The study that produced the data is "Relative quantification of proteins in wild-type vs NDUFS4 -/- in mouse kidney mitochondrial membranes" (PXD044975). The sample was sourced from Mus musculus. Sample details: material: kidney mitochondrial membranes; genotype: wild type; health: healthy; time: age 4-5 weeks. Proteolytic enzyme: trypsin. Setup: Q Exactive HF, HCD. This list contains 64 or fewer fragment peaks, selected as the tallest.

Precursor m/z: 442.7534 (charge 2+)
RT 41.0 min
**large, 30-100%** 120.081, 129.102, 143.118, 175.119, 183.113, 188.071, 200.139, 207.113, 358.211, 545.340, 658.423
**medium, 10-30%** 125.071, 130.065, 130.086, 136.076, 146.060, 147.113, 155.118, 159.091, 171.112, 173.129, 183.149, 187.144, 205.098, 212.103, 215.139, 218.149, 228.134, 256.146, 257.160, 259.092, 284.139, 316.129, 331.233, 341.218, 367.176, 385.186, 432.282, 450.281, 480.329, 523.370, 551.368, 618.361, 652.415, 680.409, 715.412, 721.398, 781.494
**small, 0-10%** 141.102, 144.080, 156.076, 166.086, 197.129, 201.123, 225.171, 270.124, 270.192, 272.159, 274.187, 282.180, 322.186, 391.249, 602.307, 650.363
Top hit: RIPLAEW
Confidence: possible
Peak assignments: 159.091 = imm(W), 205.098 = y1, 270.192 = b2, 316.129 = y2-H2O, 480.329 = b4, 523.370 = a5, 551.368 = b5, 652.415 = a6, 680.409 = b6